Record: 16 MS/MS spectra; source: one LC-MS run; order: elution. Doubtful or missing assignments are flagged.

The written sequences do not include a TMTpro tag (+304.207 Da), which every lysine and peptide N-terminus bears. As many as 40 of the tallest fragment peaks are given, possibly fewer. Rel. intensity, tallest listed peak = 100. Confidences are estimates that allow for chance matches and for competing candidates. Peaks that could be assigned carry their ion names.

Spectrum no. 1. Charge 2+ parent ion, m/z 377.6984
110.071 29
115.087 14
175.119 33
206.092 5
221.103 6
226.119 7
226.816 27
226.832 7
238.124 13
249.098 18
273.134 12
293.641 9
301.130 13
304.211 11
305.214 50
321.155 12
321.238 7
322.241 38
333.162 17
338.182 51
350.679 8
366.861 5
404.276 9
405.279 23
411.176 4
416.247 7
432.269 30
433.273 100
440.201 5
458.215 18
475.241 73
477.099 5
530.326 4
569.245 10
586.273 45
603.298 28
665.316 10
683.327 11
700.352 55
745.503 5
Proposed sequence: unknown

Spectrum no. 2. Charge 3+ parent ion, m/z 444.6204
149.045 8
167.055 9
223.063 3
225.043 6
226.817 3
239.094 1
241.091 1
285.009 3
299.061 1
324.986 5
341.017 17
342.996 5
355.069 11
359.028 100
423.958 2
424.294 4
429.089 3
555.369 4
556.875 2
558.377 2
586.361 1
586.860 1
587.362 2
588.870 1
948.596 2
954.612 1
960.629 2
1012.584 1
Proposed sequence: unidentified

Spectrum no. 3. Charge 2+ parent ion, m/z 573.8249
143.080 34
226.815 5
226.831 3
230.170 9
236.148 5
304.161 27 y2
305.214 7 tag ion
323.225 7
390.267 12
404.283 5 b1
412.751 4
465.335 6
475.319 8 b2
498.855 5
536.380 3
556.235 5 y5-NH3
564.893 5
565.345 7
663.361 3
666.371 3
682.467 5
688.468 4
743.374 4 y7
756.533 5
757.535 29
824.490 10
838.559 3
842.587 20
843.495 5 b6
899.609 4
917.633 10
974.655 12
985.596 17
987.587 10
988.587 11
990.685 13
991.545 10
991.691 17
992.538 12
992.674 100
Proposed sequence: VAVPGDER [speculative, 30%] / other [fair, 70%]

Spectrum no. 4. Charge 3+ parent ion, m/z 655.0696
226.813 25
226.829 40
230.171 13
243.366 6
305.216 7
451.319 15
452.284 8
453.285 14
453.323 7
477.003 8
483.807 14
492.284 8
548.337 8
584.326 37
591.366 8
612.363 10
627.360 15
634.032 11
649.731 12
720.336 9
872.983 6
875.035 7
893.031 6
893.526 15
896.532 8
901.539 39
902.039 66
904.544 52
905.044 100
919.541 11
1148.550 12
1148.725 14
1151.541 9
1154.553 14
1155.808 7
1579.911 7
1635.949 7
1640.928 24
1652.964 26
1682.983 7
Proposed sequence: unidentified

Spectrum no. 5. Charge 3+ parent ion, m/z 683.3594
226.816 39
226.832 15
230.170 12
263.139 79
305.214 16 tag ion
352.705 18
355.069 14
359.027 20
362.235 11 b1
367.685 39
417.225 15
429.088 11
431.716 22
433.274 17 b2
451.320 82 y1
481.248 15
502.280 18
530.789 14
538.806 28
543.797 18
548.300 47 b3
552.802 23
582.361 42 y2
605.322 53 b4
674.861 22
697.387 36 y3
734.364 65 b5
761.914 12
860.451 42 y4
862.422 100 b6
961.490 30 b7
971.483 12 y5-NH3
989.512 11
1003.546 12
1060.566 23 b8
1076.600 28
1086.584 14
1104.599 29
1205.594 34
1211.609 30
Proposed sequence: GADGEQVVQYDMK [good, 95%]

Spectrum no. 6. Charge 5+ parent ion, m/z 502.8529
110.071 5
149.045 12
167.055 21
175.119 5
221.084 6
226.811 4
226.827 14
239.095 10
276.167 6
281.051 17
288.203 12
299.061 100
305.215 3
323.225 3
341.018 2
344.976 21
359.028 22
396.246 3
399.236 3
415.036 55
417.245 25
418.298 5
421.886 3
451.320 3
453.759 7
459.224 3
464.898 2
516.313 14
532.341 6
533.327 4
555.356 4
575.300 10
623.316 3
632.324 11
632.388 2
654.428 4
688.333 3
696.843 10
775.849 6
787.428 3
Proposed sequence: no peptide assigned

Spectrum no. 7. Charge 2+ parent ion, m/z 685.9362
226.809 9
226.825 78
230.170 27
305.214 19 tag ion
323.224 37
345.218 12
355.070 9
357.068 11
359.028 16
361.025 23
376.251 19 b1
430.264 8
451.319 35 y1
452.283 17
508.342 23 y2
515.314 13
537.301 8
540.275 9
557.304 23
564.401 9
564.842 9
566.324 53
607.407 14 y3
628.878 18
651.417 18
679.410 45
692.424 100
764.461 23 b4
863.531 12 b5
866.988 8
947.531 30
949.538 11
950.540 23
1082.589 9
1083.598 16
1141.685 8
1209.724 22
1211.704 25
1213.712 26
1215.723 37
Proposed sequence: AQFIVGK [tentative, 50%] / other [tentative, 50%]

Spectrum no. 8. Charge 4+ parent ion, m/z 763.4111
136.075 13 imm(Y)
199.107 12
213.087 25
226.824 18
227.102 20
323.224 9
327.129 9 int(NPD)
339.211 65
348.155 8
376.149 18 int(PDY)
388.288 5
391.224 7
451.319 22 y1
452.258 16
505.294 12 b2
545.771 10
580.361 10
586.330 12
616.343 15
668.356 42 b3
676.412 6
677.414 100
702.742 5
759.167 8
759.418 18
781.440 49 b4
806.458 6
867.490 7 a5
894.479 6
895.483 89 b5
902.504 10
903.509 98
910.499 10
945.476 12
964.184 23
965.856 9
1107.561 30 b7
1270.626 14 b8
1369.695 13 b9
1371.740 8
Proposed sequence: AEYINPDYVPEPDKM(ox)NVK [good, 90%]

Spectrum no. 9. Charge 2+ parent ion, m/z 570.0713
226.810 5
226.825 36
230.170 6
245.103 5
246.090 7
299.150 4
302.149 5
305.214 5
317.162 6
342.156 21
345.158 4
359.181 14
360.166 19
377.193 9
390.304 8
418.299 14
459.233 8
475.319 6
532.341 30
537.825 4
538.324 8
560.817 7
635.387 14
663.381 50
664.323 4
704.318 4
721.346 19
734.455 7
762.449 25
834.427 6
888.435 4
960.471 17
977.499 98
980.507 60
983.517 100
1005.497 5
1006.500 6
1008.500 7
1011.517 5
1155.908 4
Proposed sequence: no reliable match

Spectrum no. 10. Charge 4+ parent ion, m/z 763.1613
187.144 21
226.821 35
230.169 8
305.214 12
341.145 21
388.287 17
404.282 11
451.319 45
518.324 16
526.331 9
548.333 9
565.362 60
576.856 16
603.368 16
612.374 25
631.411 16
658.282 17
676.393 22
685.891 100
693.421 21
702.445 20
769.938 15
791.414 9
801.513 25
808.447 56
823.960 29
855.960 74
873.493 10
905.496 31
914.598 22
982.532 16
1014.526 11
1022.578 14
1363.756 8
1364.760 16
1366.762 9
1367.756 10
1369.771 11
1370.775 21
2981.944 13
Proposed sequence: unassigned

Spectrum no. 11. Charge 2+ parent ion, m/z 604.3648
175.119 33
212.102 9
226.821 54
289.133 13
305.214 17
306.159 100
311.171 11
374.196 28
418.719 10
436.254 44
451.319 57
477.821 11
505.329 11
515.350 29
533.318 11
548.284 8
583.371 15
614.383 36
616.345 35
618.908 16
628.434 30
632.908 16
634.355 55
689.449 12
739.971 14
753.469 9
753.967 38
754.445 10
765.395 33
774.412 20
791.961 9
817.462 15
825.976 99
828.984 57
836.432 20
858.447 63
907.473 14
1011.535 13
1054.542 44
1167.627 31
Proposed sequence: no confident match

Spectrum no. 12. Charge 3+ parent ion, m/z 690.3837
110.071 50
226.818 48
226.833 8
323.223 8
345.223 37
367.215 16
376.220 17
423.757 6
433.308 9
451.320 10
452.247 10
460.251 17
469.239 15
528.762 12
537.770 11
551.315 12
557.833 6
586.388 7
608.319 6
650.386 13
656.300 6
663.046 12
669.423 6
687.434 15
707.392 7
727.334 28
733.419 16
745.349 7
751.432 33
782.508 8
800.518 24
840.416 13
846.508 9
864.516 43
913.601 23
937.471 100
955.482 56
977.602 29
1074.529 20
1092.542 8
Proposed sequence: none found

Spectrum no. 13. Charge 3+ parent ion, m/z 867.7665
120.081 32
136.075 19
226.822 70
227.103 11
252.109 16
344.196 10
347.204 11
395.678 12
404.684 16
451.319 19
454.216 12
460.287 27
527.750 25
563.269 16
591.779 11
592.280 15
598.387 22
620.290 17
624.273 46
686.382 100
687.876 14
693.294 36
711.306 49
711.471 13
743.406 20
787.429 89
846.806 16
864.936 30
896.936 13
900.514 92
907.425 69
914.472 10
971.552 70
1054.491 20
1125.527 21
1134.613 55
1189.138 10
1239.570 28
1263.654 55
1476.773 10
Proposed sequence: no reliable match

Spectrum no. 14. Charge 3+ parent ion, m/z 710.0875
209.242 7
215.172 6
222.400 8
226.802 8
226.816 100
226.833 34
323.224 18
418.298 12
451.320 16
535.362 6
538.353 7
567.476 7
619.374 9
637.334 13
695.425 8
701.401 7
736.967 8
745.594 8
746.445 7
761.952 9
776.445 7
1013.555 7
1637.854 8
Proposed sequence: not identified

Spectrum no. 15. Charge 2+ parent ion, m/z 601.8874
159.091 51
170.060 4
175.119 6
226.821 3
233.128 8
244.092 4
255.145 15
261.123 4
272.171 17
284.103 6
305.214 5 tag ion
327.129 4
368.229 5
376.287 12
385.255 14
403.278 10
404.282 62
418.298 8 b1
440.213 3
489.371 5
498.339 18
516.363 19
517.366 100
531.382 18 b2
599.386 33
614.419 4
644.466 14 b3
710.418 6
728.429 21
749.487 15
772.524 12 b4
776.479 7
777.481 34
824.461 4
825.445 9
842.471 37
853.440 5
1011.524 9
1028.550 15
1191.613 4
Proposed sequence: LLIQPTTL [speculative, 30%] / other [fair, 70%]
Likely co-fragmented peptide: VIPYWNETILPR (3+, m/z 602.35): y1 175.119, y2 272.171, y3 385.255, y4 498.339, b2 517.366, y5 599.386, b3 614.419, y6 728.429, b4 777.481, y7 842.471, y8 1028.550, y9 1191.613

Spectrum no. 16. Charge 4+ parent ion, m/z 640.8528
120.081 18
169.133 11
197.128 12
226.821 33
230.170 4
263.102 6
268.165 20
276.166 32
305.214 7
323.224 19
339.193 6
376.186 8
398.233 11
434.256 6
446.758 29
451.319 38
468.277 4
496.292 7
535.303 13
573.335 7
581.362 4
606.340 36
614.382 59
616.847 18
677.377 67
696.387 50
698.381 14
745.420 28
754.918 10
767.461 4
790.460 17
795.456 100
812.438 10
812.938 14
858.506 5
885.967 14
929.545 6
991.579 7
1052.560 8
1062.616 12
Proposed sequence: none found

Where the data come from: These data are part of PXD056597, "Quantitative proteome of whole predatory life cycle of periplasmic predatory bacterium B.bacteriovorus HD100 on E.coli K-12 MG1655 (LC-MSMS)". Sample species: Bdellovibrio bacteriovorus HD100. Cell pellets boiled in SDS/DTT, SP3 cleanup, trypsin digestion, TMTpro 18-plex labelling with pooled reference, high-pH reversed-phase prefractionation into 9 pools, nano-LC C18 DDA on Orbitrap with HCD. Recorded for this sample: strain: HD100 and K-12 MG1655; material: cell pellet; genotype: wild type; medium: Ca/HEPES buffer. Proteins were proteolysed with trypsin. Spectrometer: Orbitrap Fusion Lumos.